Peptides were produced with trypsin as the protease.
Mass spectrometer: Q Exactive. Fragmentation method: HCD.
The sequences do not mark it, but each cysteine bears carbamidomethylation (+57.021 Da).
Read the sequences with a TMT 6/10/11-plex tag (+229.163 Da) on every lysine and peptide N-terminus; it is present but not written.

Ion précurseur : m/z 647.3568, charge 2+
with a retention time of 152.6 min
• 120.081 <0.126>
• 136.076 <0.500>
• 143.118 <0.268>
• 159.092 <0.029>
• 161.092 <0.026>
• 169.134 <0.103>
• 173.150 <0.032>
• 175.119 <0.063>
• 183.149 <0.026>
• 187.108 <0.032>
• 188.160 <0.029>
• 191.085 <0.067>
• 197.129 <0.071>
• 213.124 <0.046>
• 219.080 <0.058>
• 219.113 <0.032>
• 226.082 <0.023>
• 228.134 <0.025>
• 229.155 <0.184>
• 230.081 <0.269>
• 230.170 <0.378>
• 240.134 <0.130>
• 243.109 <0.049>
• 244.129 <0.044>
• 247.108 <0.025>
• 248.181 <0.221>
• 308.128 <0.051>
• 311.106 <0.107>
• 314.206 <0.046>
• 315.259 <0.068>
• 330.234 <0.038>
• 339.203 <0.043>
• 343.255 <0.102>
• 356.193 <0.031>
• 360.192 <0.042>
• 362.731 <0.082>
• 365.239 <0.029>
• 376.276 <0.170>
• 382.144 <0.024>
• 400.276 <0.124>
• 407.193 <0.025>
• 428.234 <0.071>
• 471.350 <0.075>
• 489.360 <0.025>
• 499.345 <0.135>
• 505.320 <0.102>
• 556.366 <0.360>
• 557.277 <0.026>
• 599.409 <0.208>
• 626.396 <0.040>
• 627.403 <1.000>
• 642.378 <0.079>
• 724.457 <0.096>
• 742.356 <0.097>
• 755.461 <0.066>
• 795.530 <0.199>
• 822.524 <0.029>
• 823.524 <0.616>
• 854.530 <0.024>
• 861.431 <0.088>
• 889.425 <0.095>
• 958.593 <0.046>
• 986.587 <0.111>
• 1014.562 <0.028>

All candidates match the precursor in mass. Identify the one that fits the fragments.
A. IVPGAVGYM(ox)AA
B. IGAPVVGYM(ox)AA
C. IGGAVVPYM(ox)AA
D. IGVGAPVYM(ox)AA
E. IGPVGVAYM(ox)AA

Option D, IGVGAPVYM(ox)AA. Ion types: b and y; matched: 5 for A, 6 for B, 7 for C, 10 for D and 6 for E.

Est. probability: 99%
Assignments:
136.076 immonium Y
161.092 y2
169.134 internal PV-28
191.085 internal M(ox)A-28
197.129 internal PV
219.080 internal M(ox)A
228.134 internal VGA
230.170 cleaved tag
244.129 y3-64
308.128 y3
311.106 internal YM(ox)
315.259 a1
343.255 b1
360.192 internal PVY
382.144 internal YM(ox)A
400.276 b2
407.193 y4-64
471.350 a3
499.345 b3
556.366 b4
599.409 a5
627.403 b5
724.457 b6
795.530 a7
823.524 b7
958.593 a8
986.587 b8